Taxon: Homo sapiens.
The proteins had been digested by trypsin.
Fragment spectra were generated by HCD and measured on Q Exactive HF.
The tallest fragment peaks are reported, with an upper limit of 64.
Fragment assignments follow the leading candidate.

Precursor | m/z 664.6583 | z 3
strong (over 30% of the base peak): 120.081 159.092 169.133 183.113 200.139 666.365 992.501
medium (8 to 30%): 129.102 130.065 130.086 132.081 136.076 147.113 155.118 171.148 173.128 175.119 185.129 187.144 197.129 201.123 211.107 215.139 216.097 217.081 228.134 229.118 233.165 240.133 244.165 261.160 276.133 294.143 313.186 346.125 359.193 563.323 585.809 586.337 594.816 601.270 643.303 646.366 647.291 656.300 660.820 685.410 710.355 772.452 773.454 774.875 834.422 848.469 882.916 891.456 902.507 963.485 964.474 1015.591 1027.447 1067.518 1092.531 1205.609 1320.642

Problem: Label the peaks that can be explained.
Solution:
y_1	147.113
y_3	359.193
y_5	586.337
y_6	685.410
y_7	848.469
y_8	963.485
y_9	1092.531
y_10	1205.609
y_11	1320.642
y_11++	660.820
y_12++	710.355
y_13++	774.875
y_15++	882.916
b_2	228.134
y_1-H2O	129.102
y_1-NH3	130.086
b_2-NH3	211.107
a_2	200.139
int SEE	346.125
Y immonium	136.076

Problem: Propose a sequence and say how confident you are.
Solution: NLSEEVDLEDYVARPDK
Assignment confidence: 0.99
Other contenders: none in contention

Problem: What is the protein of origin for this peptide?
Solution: 26S proteasome regulatory subunit 6B (PSMC4, P43686), residues 353 to 369.

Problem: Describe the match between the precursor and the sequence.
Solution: Theoretical m/z 664.6567; mass error +2.4 ppm.